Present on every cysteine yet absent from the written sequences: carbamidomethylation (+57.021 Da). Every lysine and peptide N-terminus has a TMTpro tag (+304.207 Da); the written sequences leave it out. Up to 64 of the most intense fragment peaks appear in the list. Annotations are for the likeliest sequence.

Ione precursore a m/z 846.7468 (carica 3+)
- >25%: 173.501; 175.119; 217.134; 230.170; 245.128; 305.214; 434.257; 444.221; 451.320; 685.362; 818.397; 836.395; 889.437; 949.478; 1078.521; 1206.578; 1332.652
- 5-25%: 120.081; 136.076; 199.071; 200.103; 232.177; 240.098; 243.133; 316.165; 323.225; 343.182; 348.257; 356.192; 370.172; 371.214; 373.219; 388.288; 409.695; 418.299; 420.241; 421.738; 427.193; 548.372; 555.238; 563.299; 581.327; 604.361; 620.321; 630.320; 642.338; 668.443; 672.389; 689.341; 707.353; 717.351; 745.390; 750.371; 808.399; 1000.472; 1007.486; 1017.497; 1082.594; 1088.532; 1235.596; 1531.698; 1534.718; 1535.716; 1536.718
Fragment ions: 120.081 [immonium F] | 175.119 [y1] | 200.103 [int(AQ)] | 217.134 [int(PF-CO)] | 243.133 [int(EL)] | 245.128 [int(PF)] | 305.214 [cleaved tag] | 316.165 [int(PFA)] | 370.172 [y3-NH3] | 427.193 [y4-NH3] | 434.257 [b1] | 444.221 [y4] | 563.299 [b2] | 620.321 [b3] | 630.320 [y6] | 689.341 [b4-H2O] | 707.353 [b4] | 717.351 [y7] | 808.399 [a5] | 818.397 [y8] | 836.395 [b5] | 889.437 [y9] | 949.478 [b6] | 1000.472 [y10-NH3] | 1017.497 [y10] | 1078.521 [b7] | 1088.532 [y11] | 1206.578 [b8] | 1235.596 [y12] | 1332.652 [y13]
Possible sequences:
1. EEGSELEQPFAQATSSVGPDR (almost certain, 99%)
PTMs: only the fixed ones
Molecular formula: C101[13C]7H169N27[15N]2O41
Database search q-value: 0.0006
Precursor neutral mass: 2537.219 Da

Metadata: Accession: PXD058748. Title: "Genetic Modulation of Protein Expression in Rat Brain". Sample source (organism): Rattus norvegicus. Cleaved with trypsin. Which instrument and fragmentation? Orbitrap Fusion and HCD.